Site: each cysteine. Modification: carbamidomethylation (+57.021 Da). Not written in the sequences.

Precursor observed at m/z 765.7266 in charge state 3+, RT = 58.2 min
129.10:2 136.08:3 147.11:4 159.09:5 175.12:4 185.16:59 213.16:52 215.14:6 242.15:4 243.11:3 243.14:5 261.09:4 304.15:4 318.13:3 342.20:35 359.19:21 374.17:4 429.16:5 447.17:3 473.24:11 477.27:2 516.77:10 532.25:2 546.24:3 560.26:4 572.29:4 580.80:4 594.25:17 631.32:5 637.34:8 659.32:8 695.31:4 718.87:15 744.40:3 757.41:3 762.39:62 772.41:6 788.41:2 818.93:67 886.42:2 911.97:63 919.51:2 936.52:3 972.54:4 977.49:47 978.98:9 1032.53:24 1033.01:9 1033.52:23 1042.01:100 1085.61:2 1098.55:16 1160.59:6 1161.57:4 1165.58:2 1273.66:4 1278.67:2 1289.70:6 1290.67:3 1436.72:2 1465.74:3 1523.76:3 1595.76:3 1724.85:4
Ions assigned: y16++ (1042.01), y13++ (818.93), y14++ (911.97), y12++ (762.39), a2 (185.16), b2 (213.16), y15++ (977.49), b3 (342.20), y8 (1032.53), y3 (359.19), y17++ (1098.55), y11++ (718.87), b4 (473.24), y8++ (516.77), y16-H2O++ (1033.01), b5 (659.32), y10++ (637.34), int(LE-CO) (215.14), y9 (1160.59), b6 (772.41), imm. W (159.09), a5 (631.32), int(LE) (243.14), y9++ (580.80), y9-NH3++ (572.29), int(LEMW) (560.26), y1 (147.11), y10 (1273.66), int(LQ) (242.15), int(EM) (261.09), int(LEM) (374.17), imm. Y (136.08), int(MW) (318.13), int(EMW) (447.17), y12 (1523.76), y1-H2O (129.10), int(LSYL) (477.27), y11 (1436.72)
Proposed peptide: VLEMWLSYLQPWRYAPDK
Confidence in the match: confident
Next best: none close
Mods: none; Calculated monoisotopic mass: 2294.1558 Da; Precursor mass error: +0.9 ppm; Matched intensity: 85%; Residues the ladder does not order: P11-A15, P16-D17

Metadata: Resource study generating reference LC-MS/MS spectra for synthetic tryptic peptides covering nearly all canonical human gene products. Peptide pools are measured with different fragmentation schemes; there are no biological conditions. Sample details: run type: standard. The method of fragmentation was HCD. The peptides are synthetic standards.